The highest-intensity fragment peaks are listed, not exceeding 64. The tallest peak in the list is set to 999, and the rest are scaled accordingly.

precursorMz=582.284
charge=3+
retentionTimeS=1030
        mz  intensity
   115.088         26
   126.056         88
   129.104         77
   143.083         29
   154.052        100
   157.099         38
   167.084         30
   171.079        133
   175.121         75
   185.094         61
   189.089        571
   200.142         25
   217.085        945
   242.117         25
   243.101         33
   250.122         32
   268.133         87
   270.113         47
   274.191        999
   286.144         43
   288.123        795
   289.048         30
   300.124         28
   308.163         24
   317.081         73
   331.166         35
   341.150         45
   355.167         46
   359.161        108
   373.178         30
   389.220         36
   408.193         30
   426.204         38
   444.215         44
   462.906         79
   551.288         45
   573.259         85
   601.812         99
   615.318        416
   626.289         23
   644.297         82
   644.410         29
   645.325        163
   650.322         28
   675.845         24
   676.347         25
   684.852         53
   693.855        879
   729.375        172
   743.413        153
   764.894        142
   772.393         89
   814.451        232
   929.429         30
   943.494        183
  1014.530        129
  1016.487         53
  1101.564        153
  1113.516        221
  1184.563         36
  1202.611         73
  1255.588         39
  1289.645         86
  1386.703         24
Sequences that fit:
#1 SEAAPSTSAEAKPEDVR	0.99
PTMs: none; Monoisotopic mass: 1743.8275 Da; Share of listed intensity explained: 87%; Backbone bonds with an ion: 14 of 16; Protein's organism: Drosophila melanogaster; Observed mass: 1743.830 Da; Order not fixed by the main ion series: S1-E2, P13-E14
Ion assignments:
115.088 internal AA-CO
143.083 internal AA
157.099 internal PS-CO
167.084 internal PS-H2O
175.121 y1
185.094 internal PS
189.089 a2
200.142 internal AK
217.085 b2
268.133 internal PST-H2O
270.113 b3-H2O
274.191 y2
286.144 internal PST
288.123 b3
308.163 y5^2
331.166 a4
341.150 b4-H2O
359.161 b4
373.178 internal PSTS
389.220 y3
444.215 internal PSTSA
551.288 y10^2
573.259 internal PSTSAE
601.812 y11^2
615.318 y5
626.289 b7-H2O
644.297 b7
645.325 y12^2
684.852 y13-H2O^2
693.855 y13^2
729.375 y14^2
743.413 y6
764.894 y15^2
814.451 y7
943.494 y8
1014.530 y9
1101.564 y10
1113.516 b12-NH3
1202.611 y11
1289.645 y12
1386.703 y13

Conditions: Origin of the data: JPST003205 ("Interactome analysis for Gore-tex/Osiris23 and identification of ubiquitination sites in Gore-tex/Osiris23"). The origin of the sample is Drosophila melanogaster. Experimental condition: strain: Schneider 2 (S2) cells; material: cultured cells; medium: Sf-900II serum-free medium. The peptides come from proteins digested with trypsin.